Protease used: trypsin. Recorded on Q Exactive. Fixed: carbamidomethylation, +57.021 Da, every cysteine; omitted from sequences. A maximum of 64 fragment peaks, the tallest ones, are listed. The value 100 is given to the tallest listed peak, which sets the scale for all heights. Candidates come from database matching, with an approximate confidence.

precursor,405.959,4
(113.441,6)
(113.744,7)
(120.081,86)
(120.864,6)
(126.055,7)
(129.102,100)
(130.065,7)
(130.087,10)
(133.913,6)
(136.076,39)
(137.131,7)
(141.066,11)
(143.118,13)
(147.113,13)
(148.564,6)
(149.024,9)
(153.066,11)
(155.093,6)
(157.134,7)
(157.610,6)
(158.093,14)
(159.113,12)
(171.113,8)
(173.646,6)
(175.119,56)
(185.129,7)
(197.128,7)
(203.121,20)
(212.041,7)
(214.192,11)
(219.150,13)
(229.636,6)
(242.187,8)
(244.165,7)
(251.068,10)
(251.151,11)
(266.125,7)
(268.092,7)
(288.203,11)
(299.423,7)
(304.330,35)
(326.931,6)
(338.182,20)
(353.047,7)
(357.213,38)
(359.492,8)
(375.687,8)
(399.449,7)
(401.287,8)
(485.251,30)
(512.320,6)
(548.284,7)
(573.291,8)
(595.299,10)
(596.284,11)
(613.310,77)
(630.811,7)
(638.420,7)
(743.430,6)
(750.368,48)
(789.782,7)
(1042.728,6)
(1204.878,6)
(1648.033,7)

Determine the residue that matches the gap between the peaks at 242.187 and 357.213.
Peak-to-peak difference 115.026; matches aspartate (D), residue mass 115.027.

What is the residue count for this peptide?
A total of 13 residues.

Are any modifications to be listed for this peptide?
No.

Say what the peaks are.
175.119 -> y1 +R, 338.182 -> y2 +Y, 485.251 -> y3 +F, 613.310 -> y4 +Q, 750.368 -> y5 +H, 375.687 -> y5++, 242.187 -> b2 +KL, 357.213 -> b3 +D, 573.291 -> b5 +ES, 158.093 -> y1-NH3, 595.299 -> y4-H2O, 596.284 -> y4-NH3, 214.192 -> a2, 157.134 -> internal AL-CO, 185.129 -> internal AL, 251.151 -> internal LH, 266.125 -> internal HQ, 120.081 -> Imm-F, 136.076 -> Imm-Y

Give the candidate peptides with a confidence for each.
KLDESNALHQFYR (prob. 0.99)

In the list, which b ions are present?
b2, b3 and b5.

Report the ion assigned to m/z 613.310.
m/z 613.310, ion y4, the last 4 residues (QFYR), charge 1+.